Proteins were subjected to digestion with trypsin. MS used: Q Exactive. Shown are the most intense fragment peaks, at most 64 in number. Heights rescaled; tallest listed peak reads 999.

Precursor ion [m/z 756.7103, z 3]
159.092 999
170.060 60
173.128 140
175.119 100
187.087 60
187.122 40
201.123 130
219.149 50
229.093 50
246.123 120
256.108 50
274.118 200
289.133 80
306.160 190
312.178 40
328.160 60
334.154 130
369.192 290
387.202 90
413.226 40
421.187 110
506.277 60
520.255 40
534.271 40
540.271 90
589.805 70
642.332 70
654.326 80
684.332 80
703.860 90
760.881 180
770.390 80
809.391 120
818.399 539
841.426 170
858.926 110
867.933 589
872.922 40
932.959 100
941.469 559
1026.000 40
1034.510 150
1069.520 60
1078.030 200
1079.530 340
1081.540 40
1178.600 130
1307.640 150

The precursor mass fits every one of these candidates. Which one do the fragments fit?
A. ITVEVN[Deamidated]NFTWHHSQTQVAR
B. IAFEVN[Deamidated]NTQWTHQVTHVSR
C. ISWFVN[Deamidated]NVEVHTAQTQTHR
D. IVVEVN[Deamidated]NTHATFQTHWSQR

C, i.e. ISWFVN[Deamidated]NVEVHTAQTQTHR.

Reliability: 95%
Explained peaks: 175.119: y1, 312.178: y2, 413.226: y3, 642.332: y5, 770.390: y6, 841.426: y7, 1079.530: y9, 540.271: y9++, 1178.600: y10, 589.805: y10++, 1307.640: y11, 654.326: y11++, 703.860: y12++, 760.881: y13++, 818.399: y14++, 867.933: y15++, 941.469: y16++, 1034.510: y17++, 1078.030: y18++, 201.123: b2, 387.202: b3, 534.271: b4, 809.391: y14-H2O++, 858.926: y15-H2O++, 932.959: y16-NH3++, 1026.000: y17-NH3++, 369.192: b3-H2O, 173.128: a2, 506.277: a4, 246.123: SW-CO internal, 256.108: SW-H2O internal, 274.118: SW internal, 306.160: WF-CO internal, 334.154: WF internal, 421.187: SWF internal, 520.255: SWFV internal, 159.092: imm W